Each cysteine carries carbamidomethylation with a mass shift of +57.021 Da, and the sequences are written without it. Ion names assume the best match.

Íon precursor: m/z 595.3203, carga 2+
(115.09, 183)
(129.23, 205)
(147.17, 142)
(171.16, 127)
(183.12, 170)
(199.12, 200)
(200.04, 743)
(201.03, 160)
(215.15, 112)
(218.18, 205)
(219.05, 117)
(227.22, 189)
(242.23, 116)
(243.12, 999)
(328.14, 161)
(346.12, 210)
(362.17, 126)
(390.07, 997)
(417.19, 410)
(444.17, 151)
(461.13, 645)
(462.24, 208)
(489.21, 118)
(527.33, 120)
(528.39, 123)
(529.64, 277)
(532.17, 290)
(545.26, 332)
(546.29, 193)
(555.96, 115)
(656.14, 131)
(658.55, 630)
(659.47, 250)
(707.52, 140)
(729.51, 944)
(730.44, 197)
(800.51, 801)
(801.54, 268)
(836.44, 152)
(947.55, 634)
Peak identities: 147.17 y1 +K; 218.18 y2 +A; 346.12 y3 +Q; 417.19 y4 +A; 545.26 y5 +Q; 658.55 y6 +I; 729.51 y7 +A; 800.51 y8 +A; 947.55 y9 +F; 115.09 b1 +(carb)-A; 243.12 b2 +Q; 390.07 b3 +F; 461.13 b4 +A; 532.17 b5 +A; 129.23 y1-H2O; 200.04 y2-H2O; 328.14 y3-H2O; 444.17 b4-NH3; 215.15 a2; 362.17 a3; 462.24 b4 isotope; 659.47 y6 isotope; 730.44 y7 isotope; 801.54 y8 isotope
Putative peptide: (carb)-AQFAAIQAQAK
Conf.: high, 90%
PTMs: carbamylation on the N-terminus | Share of listed intensity explained: 80% | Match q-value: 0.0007 | Residues the ladder does not order: none

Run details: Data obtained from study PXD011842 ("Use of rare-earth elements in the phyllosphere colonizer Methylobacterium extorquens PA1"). This one is from Methylorubrum extorquens PA1. Sample details: strain: PA1; material: bacterial cells. Digestion was done with trypsin. For these measurements the instrument was Orbitrap Fusion and fragmentation was done by HCD. MS2 resolution: low (0.5 m/z tolerance).